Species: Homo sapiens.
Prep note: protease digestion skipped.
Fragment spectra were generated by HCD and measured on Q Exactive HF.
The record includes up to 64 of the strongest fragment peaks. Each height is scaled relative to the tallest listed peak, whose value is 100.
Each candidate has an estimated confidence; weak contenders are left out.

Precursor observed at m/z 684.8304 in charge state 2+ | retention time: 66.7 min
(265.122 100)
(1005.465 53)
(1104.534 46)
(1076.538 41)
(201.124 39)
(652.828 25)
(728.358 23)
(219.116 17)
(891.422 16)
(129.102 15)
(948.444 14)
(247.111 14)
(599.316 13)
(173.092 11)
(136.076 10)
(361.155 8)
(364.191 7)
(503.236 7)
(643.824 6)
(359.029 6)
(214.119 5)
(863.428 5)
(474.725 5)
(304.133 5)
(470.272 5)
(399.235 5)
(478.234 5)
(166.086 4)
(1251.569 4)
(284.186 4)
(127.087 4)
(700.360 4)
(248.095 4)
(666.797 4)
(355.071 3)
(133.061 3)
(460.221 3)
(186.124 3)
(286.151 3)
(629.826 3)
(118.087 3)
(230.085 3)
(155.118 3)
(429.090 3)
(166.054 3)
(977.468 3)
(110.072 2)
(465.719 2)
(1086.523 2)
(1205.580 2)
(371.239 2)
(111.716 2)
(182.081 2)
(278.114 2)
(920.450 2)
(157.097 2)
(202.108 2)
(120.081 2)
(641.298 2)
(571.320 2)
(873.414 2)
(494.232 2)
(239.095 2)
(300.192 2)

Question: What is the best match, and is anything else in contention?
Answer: REIAEEYGGVM[Oxidation]V
Estimated probability: 99%

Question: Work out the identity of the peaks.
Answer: 118.087: y1; 265.122: y2; 364.191: y3; 478.234: y5; 641.298: y6; 286.151: b2; 399.235: b3; 470.272: b4; 599.316: b5; 728.358: b6; 891.422: b7; 948.444: b8; 474.725: b8 2+; 1005.465: b9; 503.236: b9 2+; 1104.534: b10; 1251.569: b11; 201.124: y2-CH4SO; 247.111: y2-H2O; 300.192: y3-CH4SO; 873.414: b7-H2O; 465.719: b8-H2O 2+; 494.232: b9-H2O 2+; 1086.523: b10-H2O; 371.239: a3; 571.320: a5; 700.360: a6; 863.428: a7; 920.450: a8; 977.468: a9; 1076.538: a10; 652.828: p-CH4SO 2+; 129.102: int. GV-CO; 157.097: int. GV; 214.119: int. GGV; 278.114: int. YGG; 304.133: int. GVM[Oxidation]; 361.155: int. GGVM[Oxidation]; 136.076: immonium Y

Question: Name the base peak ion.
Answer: It is y2 at m/z 265.122: the last 2 residues (MV), charge 1+.